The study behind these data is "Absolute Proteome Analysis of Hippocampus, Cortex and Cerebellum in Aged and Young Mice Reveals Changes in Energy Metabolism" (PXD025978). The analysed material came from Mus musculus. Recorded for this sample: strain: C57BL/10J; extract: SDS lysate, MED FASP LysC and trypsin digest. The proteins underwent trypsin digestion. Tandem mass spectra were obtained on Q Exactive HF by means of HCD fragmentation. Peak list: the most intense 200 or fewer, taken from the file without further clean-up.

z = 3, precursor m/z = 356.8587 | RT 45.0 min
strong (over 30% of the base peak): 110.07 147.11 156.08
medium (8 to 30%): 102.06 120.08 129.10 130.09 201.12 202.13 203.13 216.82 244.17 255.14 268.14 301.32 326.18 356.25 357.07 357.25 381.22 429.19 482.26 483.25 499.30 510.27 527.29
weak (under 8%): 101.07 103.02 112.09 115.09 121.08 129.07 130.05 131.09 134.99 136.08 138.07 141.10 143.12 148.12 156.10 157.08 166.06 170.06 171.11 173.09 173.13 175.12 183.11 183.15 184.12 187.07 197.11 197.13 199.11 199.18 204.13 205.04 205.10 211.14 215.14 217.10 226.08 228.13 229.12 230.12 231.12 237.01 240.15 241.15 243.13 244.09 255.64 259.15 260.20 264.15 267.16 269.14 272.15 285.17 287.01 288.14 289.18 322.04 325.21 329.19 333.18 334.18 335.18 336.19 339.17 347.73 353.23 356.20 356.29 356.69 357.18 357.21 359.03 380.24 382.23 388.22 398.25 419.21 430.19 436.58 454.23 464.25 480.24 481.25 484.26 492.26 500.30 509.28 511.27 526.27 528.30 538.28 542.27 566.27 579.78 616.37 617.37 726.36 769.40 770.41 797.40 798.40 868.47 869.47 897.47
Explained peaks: 101.07 (a1) | 102.06 (imm E) | 110.07 (imm H) | 112.09 (imm R-NH3) | 138.07 (y1-H2O) | 143.12 (internal-AV-CO) | 156.08 (y1) | 157.08 (y1 isotope) | 171.11 (internal-AV) | 215.14 (internal-LE-CO) | 217.10 (internal-LC) | 243.13 (internal-LE) | 255.14 (y2) | 255.64 (b4-NH3++) | 264.15 (b4++) | 267.16 (b2-H2O) | 268.14 (b2-NH3) | 269.14 (b2-NH3 isotope) | 285.17 (b2) | 288.14 (internal-LCA) | 326.18 (y3) | 380.24 (b3-H2O) | 381.22 (b3-NH3) | 382.23 (b3-NH3 isotope) | 398.25 (b3) | 429.19 (y4) | 430.19 (y4 isotope) | 499.30 (a4) | 500.30 (a4 isotope) | 509.28 (b4-H2O) | 510.27 (b4-NH3) | 511.27 (b4-NH3 isotope) | 527.29 (b4) | 528.30 (b4 isotope) | 542.27 (y5) | 726.36 (b6-NH3) | 797.40 (b7-NH3) | 798.40 (b7-NH3 isotope)
Possible peptides:
#1 QRLELCAVH - firm, 99%
Modifications: none
Theoretical neutral mass: 1067.5546 Da
Share of listed intensity explained: 42%
Bond coverage: 7 of 8
Protein: Josephin-2 (Josd2, Q9CR30)
Organism: Mus musculus
Cleavage: one end was not made by the enzyme
Residues whose order the peaks leave open: Q1-R2